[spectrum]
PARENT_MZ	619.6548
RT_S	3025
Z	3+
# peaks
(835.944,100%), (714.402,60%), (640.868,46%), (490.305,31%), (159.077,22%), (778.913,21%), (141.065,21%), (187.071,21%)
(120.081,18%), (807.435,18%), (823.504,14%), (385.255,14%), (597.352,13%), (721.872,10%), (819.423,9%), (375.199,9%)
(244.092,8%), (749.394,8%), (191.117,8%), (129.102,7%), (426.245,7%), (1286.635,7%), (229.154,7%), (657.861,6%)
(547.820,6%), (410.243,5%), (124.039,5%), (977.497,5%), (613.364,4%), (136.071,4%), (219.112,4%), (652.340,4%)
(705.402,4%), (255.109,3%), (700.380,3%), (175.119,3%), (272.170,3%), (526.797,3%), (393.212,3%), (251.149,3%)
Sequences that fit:
1. GEGGEFSVDRPIIDRPI | very high, 99%
PTMs: none
Formula: C81H129N23O27
Precursor mass error: -0.1 ppm
Backbone bonds with an ion: 11 of 16
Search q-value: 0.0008
From protein: SERPINE1 mRNA-binding protein 1 (SERBP1, Q8NC51)
Protein positions: 146-162
Termini: one end was not made by the enzyme
Residues the ladder does not order: G1-E2, G4-E5, P11-I12, I13-D14, P16-I17
Ions assigned: 229.154: y(2), 385.255: y(3), 613.364: y(5), 823.504: y(7), 490.305: y(8)^2, 547.820: y(9)^2, 597.352: y(10)^2, 640.868: y(11)^2, 714.402: y(12)^2, 807.435: y(14)^2, 835.944: y(15)^2, 187.071: b(2), 244.092: b(3), 705.402: y(12)-18^2, 159.077: a(2), 120.081: immonium F

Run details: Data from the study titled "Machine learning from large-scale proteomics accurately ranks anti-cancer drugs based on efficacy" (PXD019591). Derived from Homo sapiens. The proteins were cleaved with trypsin. Instrument: Q Exactive Plus.